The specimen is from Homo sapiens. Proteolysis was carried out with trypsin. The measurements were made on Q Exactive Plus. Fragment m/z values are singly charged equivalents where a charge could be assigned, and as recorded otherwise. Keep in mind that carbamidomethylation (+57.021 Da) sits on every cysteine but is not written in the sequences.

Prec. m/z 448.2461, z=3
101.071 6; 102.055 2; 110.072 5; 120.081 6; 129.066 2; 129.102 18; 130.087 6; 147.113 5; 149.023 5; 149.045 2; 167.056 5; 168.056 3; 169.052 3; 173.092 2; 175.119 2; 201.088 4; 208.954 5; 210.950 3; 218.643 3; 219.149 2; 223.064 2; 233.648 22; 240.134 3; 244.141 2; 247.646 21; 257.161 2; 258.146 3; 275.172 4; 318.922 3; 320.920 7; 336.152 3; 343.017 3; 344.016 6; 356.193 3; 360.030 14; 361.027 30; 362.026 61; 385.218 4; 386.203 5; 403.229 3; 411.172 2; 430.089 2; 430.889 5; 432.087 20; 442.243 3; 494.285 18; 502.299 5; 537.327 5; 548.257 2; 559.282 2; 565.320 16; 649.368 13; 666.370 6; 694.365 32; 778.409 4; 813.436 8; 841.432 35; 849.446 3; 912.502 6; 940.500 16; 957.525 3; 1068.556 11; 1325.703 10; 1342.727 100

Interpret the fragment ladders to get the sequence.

The precursor is at m/z 448.2461, its charge is 3+, and its neutral mass is 1341.716 Da.

y ions read from the C-terminal end; the starting point is water plus a proton (19.018):
y1 147.113: +128.095 = K
y2 275.172: +128.059 = Q
y3 403.229: +128.057 = Q
y4 502.299: +99.070 = V
y5 649.368: +147.069 = F
y6 778.409: +129.041 = E
y7 849.446: +71.037 = A
MH+ minus the last y ion: 493.28 = an unresolved gap

b ladder as read from the N-terminus, with a proton (1.007) as the base:
b2 244.141: +243.134 = a gap, perhaps D + K, or R + S
b4 494.285: +250.144 = a gap, perhaps H + L/I
b5 565.320: +71.035 = A
b6 694.365: +129.045 = E
b7 841.432: +147.067 = F
b8 940.500: +99.068 = V
b9 1068.556: +128.056 = Q
Interval from the last b ion to the full peptide (MH+ less H2O): 256.16 = a gap, perhaps K + Q

The steps fix <243.134><250.144>AEFVQQK, where a mass stands for residues that they leave open.

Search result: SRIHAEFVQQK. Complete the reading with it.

243.134: SR, 243.133 by calculation
250.144: IH, 250.143 by calculation
The peptide's calculated mass is 1341.715 Da.

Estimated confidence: confident, 99%
Annotated peaks: 101.071 (imm(Q)); 102.055 (imm(E)); 110.072 (imm(H)); 120.081 (imm(F)); 129.102 (y(1)-18); 130.087 (y(1)-17); 147.113 (y(1)); 244.141 (b(2)); 247.646 (b(4)(2+)); 257.161 (y(2)-18); 258.146 (y(2)-17); 275.172 (y(2)); 356.193 (int VQQ); 385.218 (y(3)-18); 386.203 (y(3)-17); 403.229 (y(3)); 442.243 (p-18(3+)); 494.285 (b(4)); 502.299 (y(4)); 537.327 (a(5)); 565.320 (b(5)); 649.368 (y(5)); 666.370 (a(6)); 694.365 (b(6)); 778.409 (y(6)); 813.436 (a(7)); 841.432 (b(7)); 849.446 (y(7)); 912.502 (a(8)); 940.500 (b(8)); 1068.556 (b(9)); 1342.727 (p)